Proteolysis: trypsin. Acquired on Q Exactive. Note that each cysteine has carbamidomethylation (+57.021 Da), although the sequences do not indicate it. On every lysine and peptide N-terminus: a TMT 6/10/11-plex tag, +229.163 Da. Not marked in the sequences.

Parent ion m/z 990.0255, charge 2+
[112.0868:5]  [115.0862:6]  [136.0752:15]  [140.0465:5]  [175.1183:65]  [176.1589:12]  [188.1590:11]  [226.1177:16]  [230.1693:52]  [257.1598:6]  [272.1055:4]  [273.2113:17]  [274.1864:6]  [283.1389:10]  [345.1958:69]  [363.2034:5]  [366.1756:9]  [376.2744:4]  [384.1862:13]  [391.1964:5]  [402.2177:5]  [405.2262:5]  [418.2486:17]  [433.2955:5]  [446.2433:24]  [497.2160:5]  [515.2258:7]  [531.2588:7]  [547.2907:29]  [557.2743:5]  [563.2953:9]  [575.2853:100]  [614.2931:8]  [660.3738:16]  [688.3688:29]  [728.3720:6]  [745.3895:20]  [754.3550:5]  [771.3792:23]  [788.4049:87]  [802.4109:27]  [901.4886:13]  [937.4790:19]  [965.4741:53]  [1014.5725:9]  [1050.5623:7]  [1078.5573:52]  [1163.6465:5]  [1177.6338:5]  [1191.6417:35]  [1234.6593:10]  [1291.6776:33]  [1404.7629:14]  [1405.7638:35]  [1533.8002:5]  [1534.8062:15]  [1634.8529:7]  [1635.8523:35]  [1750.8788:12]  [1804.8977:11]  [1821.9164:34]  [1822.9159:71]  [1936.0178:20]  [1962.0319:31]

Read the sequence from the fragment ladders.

A neutral mass of 1978.036 Da follows from the precursor at m/z 990.0255 with charge 2+.

With water plus a proton (19.018) as the starting point, the y ladder from the C-terminus reads:
y1 175.1183: +156.1005 = R
y2 274.1864: +99.0681 = V
y3 405.2262: +131.0398 = M
y5 563.2953: +158.0691 = tentatively A + S, or G + T, order unknown
y7 788.4049: +225.1096 = tentatively P + Q, order unknown
y8 901.4886: +113.0837 = L/I
y9 1014.5725: +113.0839 = L/I
y10 1177.6338: +163.0613 = Y
y11 1234.6593: +57.0255 = G
y12 1291.6776: +57.0183 = G
y13 1404.7629: +113.0853 = L/I
y14 1533.8002: +129.0373 = E
y15 1634.8529: +101.0527 = T
Delta (MH+ - last y): 344.19 = D with the terminal +229.16

b fragments, read from the N-terminus, starting with one proton (1.007):
b1 345.1958: +344.1885 = D with the terminal +229.16
b2 446.2433: +101.0475 = T
b3 575.2853: +129.0420 = E
b4 688.3688: +113.0835 = L/I
b5 745.3895: +57.0207 = G
b6 802.4109: +57.0214 = G
b7 965.4741: +163.0632 = Y
b8 1078.5573: +113.0832 = L/I
b9 1191.6417: +113.0844 = L/I

Together the steps give DTELGGYLL[225.1096][158.0691]MVR, with each open stretch written as its mass. Read L as L or I.

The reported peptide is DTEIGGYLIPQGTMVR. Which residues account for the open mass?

225.1096: PQ, 225.111 by calculation
158.0691: GT, 158.069 by calculation
Calculated mass 1978.040 Da; observed 1978.036 Da.

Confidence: 99%
Matched peaks: 175.1183 (y1); 274.1864 (y2); 405.2262 (y3); 563.2953 (y5); 788.4049 (y7); 901.4886 (y8); 1014.5725 (y9); 1177.6338 (y10); 1234.6593 (y11); 1291.6776 (y12); 1404.7629 (y13); 1533.8002 (y14); 1634.8529 (y15); 345.1958 (b1); 446.2433 (b2); 575.2853 (b3); 688.3688 (b4); 745.3895 (b5); 802.4109 (b6); 965.4741 (b7); 1078.5573 (b8); 1191.6417 (b9); 257.1598 (y2-NH3); 771.3792 (y7-NH3); 557.2743 (b3-H2O); 418.2486 (a2); 547.2907 (a3); 660.3738 (a4); 937.4790 (a7); 1050.5623 (a8); 1163.6465 (a9); 226.1177 (internal PQ); 283.1389 (internal PQG); 384.1862 (internal PQGT); 391.1964 (internal IGGY); 515.2258 (internal PQGTM); 614.2931 (internal PQGTMV); 112.0868 (R-NH3 immonium); 136.0752 (Y immonium); 230.1693 (whole tag)